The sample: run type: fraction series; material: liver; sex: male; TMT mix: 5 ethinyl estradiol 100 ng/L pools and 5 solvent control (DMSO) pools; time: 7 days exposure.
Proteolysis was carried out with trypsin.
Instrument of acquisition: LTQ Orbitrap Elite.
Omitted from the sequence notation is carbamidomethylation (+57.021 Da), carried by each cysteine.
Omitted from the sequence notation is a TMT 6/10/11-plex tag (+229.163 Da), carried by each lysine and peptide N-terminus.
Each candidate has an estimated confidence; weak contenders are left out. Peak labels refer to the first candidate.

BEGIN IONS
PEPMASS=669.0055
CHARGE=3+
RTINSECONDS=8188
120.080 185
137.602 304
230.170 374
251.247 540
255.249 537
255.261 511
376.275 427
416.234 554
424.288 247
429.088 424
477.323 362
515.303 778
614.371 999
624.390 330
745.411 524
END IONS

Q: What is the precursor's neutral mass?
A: 2003.995 Da, calculated as (m/z − 1.00728) × 3.

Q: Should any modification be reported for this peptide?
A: No.

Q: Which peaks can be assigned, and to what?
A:
376.275,y1 +K
477.323,y2 +T
624.390,y3 +F
416.234,b2 +AD
515.303,b3 +V
614.371,b4 +V
745.411,b5 +M
120.080,imm. F
230.170,whole tag

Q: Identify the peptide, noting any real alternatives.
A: ADVVMTMDSSDFTK, probability 0.99

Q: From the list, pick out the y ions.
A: y1, y2 and y3.